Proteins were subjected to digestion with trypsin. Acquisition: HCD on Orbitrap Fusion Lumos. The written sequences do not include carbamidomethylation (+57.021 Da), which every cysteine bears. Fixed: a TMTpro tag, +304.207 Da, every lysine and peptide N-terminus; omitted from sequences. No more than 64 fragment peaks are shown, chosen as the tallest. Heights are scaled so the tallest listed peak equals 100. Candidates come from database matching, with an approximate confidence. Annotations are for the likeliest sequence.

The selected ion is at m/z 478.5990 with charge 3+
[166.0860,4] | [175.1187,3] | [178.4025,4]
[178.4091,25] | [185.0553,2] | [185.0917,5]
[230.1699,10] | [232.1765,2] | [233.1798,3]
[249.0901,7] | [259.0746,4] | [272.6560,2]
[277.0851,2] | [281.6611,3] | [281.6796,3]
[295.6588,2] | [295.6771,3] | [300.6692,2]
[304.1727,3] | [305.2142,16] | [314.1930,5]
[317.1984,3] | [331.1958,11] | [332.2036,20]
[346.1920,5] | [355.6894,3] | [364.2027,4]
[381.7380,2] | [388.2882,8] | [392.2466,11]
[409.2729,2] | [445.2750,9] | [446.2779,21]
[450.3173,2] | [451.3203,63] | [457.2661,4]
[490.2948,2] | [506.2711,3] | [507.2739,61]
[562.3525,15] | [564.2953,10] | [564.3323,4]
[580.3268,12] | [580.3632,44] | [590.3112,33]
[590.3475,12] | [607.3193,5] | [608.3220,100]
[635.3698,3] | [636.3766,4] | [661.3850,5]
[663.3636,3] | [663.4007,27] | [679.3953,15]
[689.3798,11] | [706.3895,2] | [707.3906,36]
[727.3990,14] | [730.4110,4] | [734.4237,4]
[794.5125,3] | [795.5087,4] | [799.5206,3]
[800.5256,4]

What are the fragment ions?
451.3203 → y1+
580.3632 → y2+
727.3990 → y3+
364.2027 → y3++
392.2466 → b1+
507.2739 → b2+
608.3220 → b3+
707.3906 → b4+
562.3525 → y2-H2O+
281.6796 → y2-H2O++
663.4007 → y3-CH4SO+
332.2036 → y3-CH4SO++
355.6894 → y3-NH3++
590.3112 → b3-H2O+
689.3798 → b4-H2O+
580.3268 → a3+
679.3953 → a4+
457.2661 → parent-CH4SO+++
249.0901 → int(M[+15.9949]E-CO)
259.0746 → int(M[+15.9949]E-H2O)
277.0851 → int(M[+15.9949]E)
305.2142 → cleaved tag

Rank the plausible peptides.
SDTVM[+15.9949]EK (prob. 99%)